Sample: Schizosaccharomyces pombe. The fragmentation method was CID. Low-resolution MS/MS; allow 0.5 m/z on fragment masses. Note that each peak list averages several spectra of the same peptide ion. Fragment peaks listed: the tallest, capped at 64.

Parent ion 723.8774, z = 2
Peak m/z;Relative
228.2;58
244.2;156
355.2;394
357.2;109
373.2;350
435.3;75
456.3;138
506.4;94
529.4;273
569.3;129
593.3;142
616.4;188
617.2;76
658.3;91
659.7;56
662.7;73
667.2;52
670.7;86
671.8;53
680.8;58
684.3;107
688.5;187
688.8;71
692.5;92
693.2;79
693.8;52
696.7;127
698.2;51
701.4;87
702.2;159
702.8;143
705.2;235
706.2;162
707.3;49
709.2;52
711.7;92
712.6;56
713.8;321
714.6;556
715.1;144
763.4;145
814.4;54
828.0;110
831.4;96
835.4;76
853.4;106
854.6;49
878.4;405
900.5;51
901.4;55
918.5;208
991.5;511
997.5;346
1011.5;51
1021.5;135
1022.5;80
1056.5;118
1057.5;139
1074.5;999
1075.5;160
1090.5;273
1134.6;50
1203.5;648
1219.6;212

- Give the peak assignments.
    1074.5 b(10)
  1203.5 b(11)
  714.6 precursor-H2O++
  991.5 y(9)
  878.4 y(8)
  355.2 y(3)-H2O
  373.2 y(3)
  529.4 y(5)
  1090.5 y(10)
  1219.6 y(11)
  918.5 b(8)
  616.4 y(6)
  1075.5 b(10) 13C
  244.2 y(2)
  763.4 y(7)
  1057.5 b(10)-NH3
  456.3 b(4)
  569.3 b(5)
  1056.5 b(10)-H2O
  357.2 b(3)
  684.3 b(6)
  831.4 b(7)
  228.2 b(2)
  901.4 b(8)-NH3
  814.4 b(7)-NH3
  900.5 b(8)-H2O

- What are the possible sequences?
  NLEVLDFSGVEPK, 99%

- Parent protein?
  Probable pyruvate dehydrogenase protein X component, mitochondrial (SPCC1259.09c, O94709), residues 223 to 235.

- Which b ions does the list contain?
  b2, b3, b4, b5, b6, b7, b8, b10 and b11.